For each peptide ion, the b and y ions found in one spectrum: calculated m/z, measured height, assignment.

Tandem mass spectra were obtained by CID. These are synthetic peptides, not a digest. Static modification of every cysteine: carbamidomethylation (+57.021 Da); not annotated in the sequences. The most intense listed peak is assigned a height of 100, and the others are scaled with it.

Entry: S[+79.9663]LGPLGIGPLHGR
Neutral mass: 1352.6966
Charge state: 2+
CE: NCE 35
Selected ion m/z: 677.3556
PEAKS
232.140 : 10 <y2>
281.090 : 1 <b2>
338.111 : 2 <b3>
369.199 : 13 <y3>
403.735 : 7 <y8++>
460.277 : 2 <y9++>
508.804 : 97 <y10++>
537.314 : 90 <y11++>
579.336 : 26 <y5>
590.300 : 2 <b12++>
593.856 : 53 <y12++>
636.358 : 100 <y6>
718.354 : 1 <b7>
749.442 : 32 <y7>
806.463 : 48 <y8>
919.547 : 3 <y9>
1016.600 : 10 <y10>
1122.571 : 9 <b11>
1179.592 : 1 <b12>

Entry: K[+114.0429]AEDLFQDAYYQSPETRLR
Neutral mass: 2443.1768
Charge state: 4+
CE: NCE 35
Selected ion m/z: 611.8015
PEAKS
314.182 : 2 <b2>
383.872 : 2 <y9+++>
386.227 : 8 <y6++>
409.706 : 21 <b6++>
429.743 : 10 <y7++>
438.226 : 6 <y10+++>
443.225 : 3 <b3>
444.304 : 1 <y3>
461.905 : 3 <y11+++>
473.735 : 35 <b7++>
493.773 : 17 <y8++>
500.248 : 3 <y12+++>
531.249 : 26 <b8++>
542.934 : 56 <y13+++>
545.352 : 2 <y4>
558.252 : 17 <b4>
566.767 : 31 <b9++>
575.304 : 77 <y9++>
591.957 : 30 <y14+++>
629.651 : 1 <y15+++>
648.299 : 13 <b10++>
656.836 : 85 <y10++>
667.994 : 1 <y16+++>
671.336 : 45 <b5>
692.354 : 61 <y11++>
711.008 : 3 <y17+++>
729.830 : 7 <b11++>
749.868 : 100 <y12++>
757.362 : 1 <b18+++>
793.860 : 4 <b12++>
813.897 : 56 <y13++>
818.404 : 30 <b6>
837.376 : 1 <b13++>
887.431 : 4 <y14++>
946.463 : 2 <b7>
1132.527 : 2 <b9>

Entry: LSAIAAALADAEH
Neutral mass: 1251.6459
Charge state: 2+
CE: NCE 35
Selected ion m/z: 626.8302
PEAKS
201.123 : 2 <b2>
272.160 : 8 <b3>
285.119 : 3 <y2>
356.156 : 8 <y3>
385.245 : 12 <b4>
456.282 : 19 <b5>
471.183 : 89 <y4>
491.254 : 1 <y10++>
526.772 : 3 <y11++>
527.319 : 29 <b6>
542.221 : 100 <y5>
570.288 : 15 <y12++>
598.356 : 55 <b7>
655.305 : 67 <y6>
711.440 : 51 <b8>
726.342 : 64 <y7>
782.477 : 56 <b9>
797.379 : 66 <y8>
868.416 : 77 <y9>
897.504 : 8 <b10>
968.541 : 4 <b11>
981.500 : 9 <y10>
1052.537 : 8 <y11>
1097.584 : 4 <b12>
1139.569 : 1 <y12>

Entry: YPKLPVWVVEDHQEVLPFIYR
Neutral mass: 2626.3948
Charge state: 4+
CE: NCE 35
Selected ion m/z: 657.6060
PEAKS
338.182 : 2 <y2>
348.197 : 49 <y5++>
349.715 : 5 <b6++>
404.739 : 7 <y6++>
442.755 : 6 <b7++>
451.266 : 8 <y3>
454.274 : 1 <y7++>
492.289 : 9 <b8++>
518.795 : 1 <y8++>
541.823 : 4 <b9++>
548.951 : 4 <y13+++>
574.295 : 13 <b14+++>
581.974 : 3 <y14+++>
598.335 : 19 <y4>
599.355 : 5 <b5>
606.345 : 3 <b10++>
607.317 : 7 <b15+++>
644.000 : 5 <y15+++>
645.012 : 16 <b16+++>
651.354 : 1 <y10++>
677.363 : 3 <b17+++>
695.388 : 70 <y5>
698.424 : 6 <b6>
708.867 : 6 <y11++>
709.374 : 5 <y17+++>
726.386 : 1 <b18+++>
747.069 : 2 <y18+++>
764.081 : 2 <b19+++>
773.388 : 14 <y12++>
796.417 : 1 <b13++>
808.472 : 5 <y6>
818.435 : 1 <b20+++>
822.118 : 2 <y20+++>
822.923 : 24 <y13++>
860.938 : 29 <b14++>
872.457 : 10 <y14++>
884.503 : 4 <b7>
910.473 : 100 <b15++>
965.497 : 3 <y15++>
967.015 : 71 <b16++>
983.571 : 2 <b8>